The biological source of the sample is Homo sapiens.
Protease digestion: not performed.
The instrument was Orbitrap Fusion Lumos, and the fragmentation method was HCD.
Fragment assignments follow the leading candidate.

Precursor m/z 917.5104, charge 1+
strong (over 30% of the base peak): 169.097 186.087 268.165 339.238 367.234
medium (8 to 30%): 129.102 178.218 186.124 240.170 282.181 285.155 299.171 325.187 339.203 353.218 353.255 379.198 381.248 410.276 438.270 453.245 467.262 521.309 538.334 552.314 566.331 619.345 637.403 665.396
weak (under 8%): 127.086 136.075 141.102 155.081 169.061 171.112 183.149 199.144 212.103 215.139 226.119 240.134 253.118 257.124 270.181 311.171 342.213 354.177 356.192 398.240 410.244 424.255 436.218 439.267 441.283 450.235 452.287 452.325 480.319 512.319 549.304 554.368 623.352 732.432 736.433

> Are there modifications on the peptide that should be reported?
No, none.

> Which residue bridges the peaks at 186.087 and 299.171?
The step is 113.084; leucine or isoleucine (L/I) has residue mass 113.084 and matches it.

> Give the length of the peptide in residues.
Peptide length = 9 residues.

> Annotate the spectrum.
y(2) (253.118); y(6) (619.345); y(7) (732.432); b(2) (186.087); b(3) (299.171); b(5) (467.262); b(6) (566.331); b(7) (665.396); b(8) (736.433); b(4)-NH3 (379.198); b(5)-NH3 (450.235); b(6)-NH3 (549.304); a(5) (439.267); a(6) (538.334); a(7) (637.403); int PAV (268.165); int AVV (270.181); int LPA (282.181); int QLP (339.203); int PAVV (367.234); int LPAV (381.248); int PAVVA (438.270); immonium Y (136.075)

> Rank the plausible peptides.
GQLPAVVAY
Reliability: 99%